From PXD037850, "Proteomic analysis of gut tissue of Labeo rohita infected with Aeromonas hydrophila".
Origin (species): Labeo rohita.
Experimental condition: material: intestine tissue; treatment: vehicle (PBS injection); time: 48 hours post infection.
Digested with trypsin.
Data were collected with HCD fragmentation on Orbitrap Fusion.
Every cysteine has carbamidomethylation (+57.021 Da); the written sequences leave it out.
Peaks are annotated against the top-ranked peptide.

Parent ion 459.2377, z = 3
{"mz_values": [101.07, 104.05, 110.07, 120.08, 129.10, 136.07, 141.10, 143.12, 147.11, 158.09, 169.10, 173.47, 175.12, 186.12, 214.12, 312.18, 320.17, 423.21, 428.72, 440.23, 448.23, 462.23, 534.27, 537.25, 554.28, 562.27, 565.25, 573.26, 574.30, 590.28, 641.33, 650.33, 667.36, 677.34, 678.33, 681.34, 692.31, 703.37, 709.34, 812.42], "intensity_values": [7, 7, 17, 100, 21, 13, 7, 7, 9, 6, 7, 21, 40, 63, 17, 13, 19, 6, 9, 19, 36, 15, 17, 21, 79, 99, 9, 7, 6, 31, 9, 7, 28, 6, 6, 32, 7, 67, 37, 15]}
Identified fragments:
101.07  immonium Q
110.07  immonium H
120.08  immonium F
136.07  immonium Y
158.09  y1-NH3+
175.12  y1+
312.18  y2+
320.17  b2+
423.21  y3-NH3+
440.23  y3+
448.23  b3+
534.27  a4+
537.25  y4-NH3+
554.28  y4+
562.27  b4+
650.33  y5-NH3+
667.36  y5+
681.34  a5+
692.31  b5-NH3+
709.34  b5+
Likeliest peptide: RYQNFLNQHR (0.99)
Mods: none
Formula: C60H90N22O16
Theoretical neutral mass: 1374.6905 Da
Explained intensity: 64%
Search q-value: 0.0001
Protein: Ribonuclease-like 3 (H4Q32_023962, A0ABQ8LB04)
Precursor neutral mass: 1374.691 Da
Residues whose order the peaks leave open: R1-Y2